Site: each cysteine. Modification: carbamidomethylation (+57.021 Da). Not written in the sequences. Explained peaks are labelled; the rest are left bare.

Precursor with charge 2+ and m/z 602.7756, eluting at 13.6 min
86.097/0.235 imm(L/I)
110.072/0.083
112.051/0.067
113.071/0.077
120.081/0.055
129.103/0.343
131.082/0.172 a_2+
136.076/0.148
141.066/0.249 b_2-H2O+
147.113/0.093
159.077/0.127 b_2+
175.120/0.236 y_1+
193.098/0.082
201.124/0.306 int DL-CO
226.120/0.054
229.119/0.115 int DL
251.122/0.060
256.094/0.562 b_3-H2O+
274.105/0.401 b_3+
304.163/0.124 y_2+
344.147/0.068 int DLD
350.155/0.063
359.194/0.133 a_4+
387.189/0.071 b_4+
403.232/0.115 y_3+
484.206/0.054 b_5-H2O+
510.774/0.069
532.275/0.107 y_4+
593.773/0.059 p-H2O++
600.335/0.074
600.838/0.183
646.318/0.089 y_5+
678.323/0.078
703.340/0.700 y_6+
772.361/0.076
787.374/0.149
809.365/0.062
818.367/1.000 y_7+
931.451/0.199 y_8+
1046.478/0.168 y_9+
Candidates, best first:
1) GTDLDGNEVER, 0.99
Modified residues: none
Error: -0.1 ppm
Backbone bonds with an ion: 9 of 10
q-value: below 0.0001
Measured neutral mass: 1203.537 Da
Order taken from the database: G1-T2

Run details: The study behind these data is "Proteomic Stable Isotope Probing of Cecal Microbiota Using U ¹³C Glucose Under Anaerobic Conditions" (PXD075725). Conditions of this sample: organism: mouse cecal microbiota; treatment: 100% U-13C glucose labelling; medium: deoxygenated M9 medium with 0.3 g/L sodium thioglycolate; setting: anaerobic incubation. The protein sample was treated with trypsin for digestion. These are HCD spectra acquired on Orbitrap Fusion Lumos.